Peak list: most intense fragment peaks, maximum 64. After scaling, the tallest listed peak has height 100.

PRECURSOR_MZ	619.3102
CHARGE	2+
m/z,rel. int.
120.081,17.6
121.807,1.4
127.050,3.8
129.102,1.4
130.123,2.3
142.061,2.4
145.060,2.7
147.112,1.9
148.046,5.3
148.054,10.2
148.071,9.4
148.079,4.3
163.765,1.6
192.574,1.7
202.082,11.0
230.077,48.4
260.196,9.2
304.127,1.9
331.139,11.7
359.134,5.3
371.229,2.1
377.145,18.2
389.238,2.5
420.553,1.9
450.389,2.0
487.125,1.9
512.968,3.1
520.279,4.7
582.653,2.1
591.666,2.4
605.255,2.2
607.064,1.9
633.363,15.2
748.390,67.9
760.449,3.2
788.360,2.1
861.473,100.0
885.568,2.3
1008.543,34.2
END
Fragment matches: 861.473: y7, 748.390: y6, 230.077: b2, 1008.543: y8, 377.145: b3, 120.081: immonium F, 633.363: y5, 202.082: a2, 260.196: y2, 359.134: b3-H2O, 520.279: y4, 145.060: a1, 389.238: y3, 605.255: b5, 371.229: y3-H2O, 147.112: y1, 129.102: y1-H2O
Best candidate: [+57.0215]-DGFIDLMELK
Match confidence: more likely than not
Other contenders: D[+57.0215]GFIDLMELK (less likely)
Measured neutral mass: 1236.606 Da

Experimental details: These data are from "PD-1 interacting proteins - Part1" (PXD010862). The sample derives from Mus musculus. Sample conditions: material: CD4+ effector T cells; extract: Strep-Tactin affinity purification of PD-1 complexes. The enzyme used for digestion was trypsin. Measurements were performed with Orbitrap Fusion Lumos as the instrument. The peak lists were processed by MaxQuant, which moves fragments of known charge to their 1+ m/z.